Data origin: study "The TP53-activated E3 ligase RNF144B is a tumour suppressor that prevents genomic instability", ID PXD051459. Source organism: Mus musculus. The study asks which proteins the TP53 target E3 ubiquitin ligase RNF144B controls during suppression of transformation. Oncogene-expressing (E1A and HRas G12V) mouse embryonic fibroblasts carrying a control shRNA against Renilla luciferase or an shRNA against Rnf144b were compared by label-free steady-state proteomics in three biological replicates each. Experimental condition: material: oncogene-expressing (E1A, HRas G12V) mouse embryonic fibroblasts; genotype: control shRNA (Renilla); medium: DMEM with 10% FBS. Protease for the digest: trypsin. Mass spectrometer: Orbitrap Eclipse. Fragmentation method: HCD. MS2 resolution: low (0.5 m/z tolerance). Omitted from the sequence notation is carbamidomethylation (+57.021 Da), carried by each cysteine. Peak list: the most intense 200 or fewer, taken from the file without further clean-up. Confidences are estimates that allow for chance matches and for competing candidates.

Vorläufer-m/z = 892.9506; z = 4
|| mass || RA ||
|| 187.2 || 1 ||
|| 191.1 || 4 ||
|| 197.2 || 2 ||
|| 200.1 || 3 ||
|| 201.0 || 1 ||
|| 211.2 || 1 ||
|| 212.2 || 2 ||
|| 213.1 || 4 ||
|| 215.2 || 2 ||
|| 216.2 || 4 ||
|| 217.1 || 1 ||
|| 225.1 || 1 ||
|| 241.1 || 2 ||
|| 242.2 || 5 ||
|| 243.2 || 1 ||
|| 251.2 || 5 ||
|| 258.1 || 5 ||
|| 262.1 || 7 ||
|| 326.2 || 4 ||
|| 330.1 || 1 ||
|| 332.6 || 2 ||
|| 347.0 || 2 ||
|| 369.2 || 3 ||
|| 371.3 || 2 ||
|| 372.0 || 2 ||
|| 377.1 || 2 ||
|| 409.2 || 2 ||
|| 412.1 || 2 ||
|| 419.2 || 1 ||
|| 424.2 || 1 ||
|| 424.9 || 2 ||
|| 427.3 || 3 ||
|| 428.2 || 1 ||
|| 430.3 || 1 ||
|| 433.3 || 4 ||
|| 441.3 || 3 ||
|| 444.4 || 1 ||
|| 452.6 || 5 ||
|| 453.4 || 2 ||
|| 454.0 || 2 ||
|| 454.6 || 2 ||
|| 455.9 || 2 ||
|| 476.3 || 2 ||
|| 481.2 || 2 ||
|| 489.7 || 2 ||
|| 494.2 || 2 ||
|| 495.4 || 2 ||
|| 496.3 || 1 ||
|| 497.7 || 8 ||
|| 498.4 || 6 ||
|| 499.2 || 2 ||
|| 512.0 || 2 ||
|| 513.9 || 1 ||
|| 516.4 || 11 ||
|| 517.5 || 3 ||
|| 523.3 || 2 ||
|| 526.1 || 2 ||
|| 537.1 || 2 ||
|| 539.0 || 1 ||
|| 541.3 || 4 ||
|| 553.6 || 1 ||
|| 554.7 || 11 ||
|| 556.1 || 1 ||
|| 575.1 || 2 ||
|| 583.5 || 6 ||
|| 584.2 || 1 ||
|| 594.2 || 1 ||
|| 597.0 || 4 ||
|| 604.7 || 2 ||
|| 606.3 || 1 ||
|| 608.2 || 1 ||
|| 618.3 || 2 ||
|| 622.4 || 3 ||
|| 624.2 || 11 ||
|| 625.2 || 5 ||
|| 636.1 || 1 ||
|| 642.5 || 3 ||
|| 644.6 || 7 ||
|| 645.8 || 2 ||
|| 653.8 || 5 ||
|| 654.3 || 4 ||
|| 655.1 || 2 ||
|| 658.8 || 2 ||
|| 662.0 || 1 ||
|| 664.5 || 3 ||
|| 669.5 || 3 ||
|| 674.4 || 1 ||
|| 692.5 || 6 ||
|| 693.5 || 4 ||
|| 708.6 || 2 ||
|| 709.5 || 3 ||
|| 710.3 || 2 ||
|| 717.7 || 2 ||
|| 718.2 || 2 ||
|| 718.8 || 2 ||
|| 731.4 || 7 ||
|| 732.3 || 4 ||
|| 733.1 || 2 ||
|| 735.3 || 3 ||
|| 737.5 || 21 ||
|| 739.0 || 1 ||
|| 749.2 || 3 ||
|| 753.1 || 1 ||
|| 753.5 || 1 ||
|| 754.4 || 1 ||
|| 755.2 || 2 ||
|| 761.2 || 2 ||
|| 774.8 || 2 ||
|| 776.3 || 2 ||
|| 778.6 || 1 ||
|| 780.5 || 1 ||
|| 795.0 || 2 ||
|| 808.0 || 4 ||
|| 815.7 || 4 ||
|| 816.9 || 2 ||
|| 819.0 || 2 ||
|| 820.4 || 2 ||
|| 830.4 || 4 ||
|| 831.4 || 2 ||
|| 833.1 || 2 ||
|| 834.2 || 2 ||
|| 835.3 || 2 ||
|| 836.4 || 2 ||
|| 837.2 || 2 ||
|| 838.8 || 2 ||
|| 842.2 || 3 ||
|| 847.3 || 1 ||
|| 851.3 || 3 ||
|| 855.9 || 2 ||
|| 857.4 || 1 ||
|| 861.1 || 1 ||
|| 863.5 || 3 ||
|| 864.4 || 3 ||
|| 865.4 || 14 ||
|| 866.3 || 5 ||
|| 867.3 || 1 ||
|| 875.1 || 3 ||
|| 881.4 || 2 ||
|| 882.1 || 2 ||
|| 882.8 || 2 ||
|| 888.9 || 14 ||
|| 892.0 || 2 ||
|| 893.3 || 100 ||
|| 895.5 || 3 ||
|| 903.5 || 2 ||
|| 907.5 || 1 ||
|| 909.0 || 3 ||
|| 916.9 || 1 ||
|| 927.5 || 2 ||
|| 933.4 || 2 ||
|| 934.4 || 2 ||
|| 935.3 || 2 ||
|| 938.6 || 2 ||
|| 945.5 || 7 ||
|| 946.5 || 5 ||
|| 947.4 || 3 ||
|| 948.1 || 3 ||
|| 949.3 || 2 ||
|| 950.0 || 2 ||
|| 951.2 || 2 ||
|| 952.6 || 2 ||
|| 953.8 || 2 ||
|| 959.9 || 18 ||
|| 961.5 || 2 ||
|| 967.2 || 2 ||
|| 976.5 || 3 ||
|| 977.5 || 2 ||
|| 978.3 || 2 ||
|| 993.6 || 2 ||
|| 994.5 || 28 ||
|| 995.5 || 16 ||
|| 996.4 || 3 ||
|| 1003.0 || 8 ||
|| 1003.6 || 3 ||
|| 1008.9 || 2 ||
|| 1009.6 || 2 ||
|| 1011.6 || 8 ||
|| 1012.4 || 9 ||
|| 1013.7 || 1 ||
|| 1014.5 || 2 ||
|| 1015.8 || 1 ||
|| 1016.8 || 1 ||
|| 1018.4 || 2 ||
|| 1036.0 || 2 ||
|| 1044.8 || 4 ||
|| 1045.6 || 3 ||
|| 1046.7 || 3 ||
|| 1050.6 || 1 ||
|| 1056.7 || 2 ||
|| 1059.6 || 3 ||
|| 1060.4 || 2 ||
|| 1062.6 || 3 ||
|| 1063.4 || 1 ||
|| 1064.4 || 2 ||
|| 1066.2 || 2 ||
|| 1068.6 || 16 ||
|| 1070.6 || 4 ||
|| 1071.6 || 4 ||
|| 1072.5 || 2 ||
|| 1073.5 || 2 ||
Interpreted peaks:
191.1: y2
251.2: b2
369.2: b6(2+)
419.2: y4
433.3: b7(2+)
516.4: y5
517.5: y5 isotope
554.7: b9(2+)
624.2: b5
625.2: b5 isotope
731.4: y7
732.3: y7 isotope
737.5: b6
819.0: y15(2+)
830.4: y8
831.4: y8 isotope
865.4: b7
866.3: b7 isotope
945.5: y9
946.5: y9 isotope
994.5: b8
995.5: b8 isotope
1003.0: y18-H2O(2+) or y18-NH3(2+)
1011.6: y18(2+)
1044.8: y10
1045.6: y10 isotope
Leading candidate: LHDEEIQELQAQIQEQHVQIDVDVSKPDLTA
ID confidence: firm, 99%
Modified residues: none | Molecular formula: C153H246N42O56 | Monoisotopic mass: 3567.7693 Da | Error: +1.1 ppm | Share of listed intensity explained: 27% | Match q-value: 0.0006 | Organism: Mus musculus | Termini: one end was not made by the enzyme